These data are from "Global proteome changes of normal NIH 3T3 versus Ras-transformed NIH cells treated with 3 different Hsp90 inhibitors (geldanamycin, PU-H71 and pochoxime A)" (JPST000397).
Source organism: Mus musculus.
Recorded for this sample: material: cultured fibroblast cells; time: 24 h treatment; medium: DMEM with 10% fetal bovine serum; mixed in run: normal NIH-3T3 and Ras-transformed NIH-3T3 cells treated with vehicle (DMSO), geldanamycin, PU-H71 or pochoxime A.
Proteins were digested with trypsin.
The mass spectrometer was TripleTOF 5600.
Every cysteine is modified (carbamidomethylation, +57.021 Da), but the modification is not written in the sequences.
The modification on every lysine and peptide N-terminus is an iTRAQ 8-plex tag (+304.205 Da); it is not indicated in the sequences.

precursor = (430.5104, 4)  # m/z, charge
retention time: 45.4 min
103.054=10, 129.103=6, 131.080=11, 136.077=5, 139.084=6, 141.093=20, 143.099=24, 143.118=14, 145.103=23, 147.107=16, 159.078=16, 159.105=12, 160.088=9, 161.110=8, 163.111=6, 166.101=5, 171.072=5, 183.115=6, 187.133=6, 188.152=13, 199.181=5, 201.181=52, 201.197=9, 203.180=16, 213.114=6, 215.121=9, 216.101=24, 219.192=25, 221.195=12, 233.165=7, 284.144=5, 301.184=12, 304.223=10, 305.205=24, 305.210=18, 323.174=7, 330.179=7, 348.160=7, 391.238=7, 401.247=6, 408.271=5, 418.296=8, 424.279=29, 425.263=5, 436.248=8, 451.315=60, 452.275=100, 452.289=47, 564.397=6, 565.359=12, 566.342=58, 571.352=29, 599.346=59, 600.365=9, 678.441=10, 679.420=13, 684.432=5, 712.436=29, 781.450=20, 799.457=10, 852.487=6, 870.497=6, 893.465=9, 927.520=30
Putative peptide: FFLSAGLIDK
Certainty: very strong, 99%
Modified residues: only the fixed ones
Chemical formula: C68[13C]14H131N17[15N]2O20
Calculated mass: 1718.0228 Da
Matched intensity: 45%
Backbone bonds with an ion: 9 of 9
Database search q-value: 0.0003
Protein match: Transmembrane protein 43 (Tmem43, Q9DBS1)
Protein positions: 190-199
Order taken from the database: none
What each peak is: 452.275: b1, 451.315: y1, 599.346: b2, 566.342: y2, 927.520: b6, 571.352: a2, 712.436: b3, 424.279: a1, 781.450: b4-H2O, 305.210: tag ion, 679.420: y3, 799.457: b4, 852.487: b5-H2O, 870.497: b5, 425.263: y5 2+, 684.432: a3